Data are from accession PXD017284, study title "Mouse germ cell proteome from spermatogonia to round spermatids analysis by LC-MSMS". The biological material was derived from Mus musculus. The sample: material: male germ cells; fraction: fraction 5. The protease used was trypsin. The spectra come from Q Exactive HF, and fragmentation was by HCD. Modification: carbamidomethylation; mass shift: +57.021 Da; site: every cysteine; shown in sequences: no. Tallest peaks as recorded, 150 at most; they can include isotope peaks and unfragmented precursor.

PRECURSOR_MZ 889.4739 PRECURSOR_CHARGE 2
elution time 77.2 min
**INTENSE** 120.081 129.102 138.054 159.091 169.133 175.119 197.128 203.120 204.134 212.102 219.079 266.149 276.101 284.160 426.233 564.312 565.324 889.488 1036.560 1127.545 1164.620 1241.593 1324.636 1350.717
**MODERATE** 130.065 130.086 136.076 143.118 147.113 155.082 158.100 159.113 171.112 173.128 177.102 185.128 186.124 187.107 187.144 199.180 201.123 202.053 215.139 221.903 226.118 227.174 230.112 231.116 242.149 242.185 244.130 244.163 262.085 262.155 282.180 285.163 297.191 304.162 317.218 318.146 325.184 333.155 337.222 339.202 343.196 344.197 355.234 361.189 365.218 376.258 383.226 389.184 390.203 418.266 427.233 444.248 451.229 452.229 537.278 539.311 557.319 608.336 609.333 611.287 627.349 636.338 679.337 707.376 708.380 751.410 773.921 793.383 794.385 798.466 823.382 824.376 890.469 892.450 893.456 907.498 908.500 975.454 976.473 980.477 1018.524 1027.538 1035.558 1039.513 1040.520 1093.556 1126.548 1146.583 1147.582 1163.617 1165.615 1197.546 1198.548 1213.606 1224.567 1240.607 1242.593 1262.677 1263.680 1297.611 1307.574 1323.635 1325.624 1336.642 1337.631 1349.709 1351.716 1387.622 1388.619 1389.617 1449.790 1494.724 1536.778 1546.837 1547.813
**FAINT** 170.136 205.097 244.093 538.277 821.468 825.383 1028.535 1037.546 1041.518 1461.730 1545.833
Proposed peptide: KLTVDQINDWFTIGK 0.99
Molecular formula: C82H128N20O24
Calculated monoisotopic mass: 1776.9410 Da
Matched intensity: 18%
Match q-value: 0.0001
Species: Mus musculus
Ion assignments:
- Imm-F, 120.081
- y1-H2O+, 129.102
- y1-NH3+, 130.086
- y1+, 147.113
- Imm-W, 159.091
- y2-H2O+, 186.124
- y2-NH3+, 187.107
- y2+, 204.134
- b2+, 242.185
- y3+, 317.218
- y4+, 418.266
- b5-H2O+, 539.311
- b5+, 557.319
- y5+, 565.324
- y6+, 751.410
- b7+, 798.466
- y8+, 980.477
- b9+, 1027.538
- b9+ iso1, 1028.535
- y9+, 1093.556
- b10+, 1213.606
- y11+, 1336.642
- b12+, 1461.730
- y13+, 1536.778
Likely also present: MVPVSVQQSLAVFSQR (2+), giving y1+ 175.119, b2+ 231.116, b4+ 427.233, y4+ 537.278, y6+ 707.376, y8+ 907.498, y9+ 1035.558, y10+ 1163.617, y11+ 1262.677, y12+ 1349.709, y14+ 1545.833